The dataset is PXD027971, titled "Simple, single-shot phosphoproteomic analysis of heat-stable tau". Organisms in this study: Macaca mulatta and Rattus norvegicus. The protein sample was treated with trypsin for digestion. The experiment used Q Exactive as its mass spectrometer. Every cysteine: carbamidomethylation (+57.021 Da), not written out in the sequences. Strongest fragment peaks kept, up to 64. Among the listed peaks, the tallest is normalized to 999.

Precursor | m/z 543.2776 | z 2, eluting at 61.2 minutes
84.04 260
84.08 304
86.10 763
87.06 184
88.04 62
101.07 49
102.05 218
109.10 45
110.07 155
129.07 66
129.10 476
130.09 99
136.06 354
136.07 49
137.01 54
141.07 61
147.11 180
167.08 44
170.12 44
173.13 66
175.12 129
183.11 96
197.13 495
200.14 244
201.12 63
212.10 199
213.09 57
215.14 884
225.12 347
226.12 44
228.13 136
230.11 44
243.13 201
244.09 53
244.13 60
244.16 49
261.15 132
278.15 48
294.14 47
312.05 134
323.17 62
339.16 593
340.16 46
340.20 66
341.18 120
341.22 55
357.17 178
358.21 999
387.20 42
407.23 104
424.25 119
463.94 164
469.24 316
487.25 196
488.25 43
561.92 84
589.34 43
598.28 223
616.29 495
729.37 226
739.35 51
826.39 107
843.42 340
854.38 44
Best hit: ELNIEEPNK, probability 0.99
PTMs: none
Theoretical neutral mass: 1084.5401 Da
Explained intensity: 73%
Backbone bonds with an ion: 7 of 8
Source protein: Microtubule-associated protein (Map4, A0A8I5ZRQ1)
Position in protein: 91-99
Precursor neutral mass: 1084.541 Da
Order not shown by the fragments: E1-L2
Assigned peaks:
imm(E-H2O)	84.04
imm(K-NH3)	84.08
imm(L/I)	86.10
imm(N)	87.06
a1	102.05
y1-H2O	129.10
y1-NH3	130.09
y1	147.11
internal LN-CO	200.14
internal PN	212.10
a2	215.14
b2-H2O	225.12
internal LN	228.13
b2	243.13
y4 2+	244.13
y2	261.15
b3-H2O	339.16
y3-H2O	340.20
y3-NH3	341.18
internal LNI	341.22
b3	357.17
y3	358.21
y4-H2O	469.24
y4	487.25
y5-H2O	598.28
y5	616.29
y6	729.37
y7-NH3	826.39
y7	843.42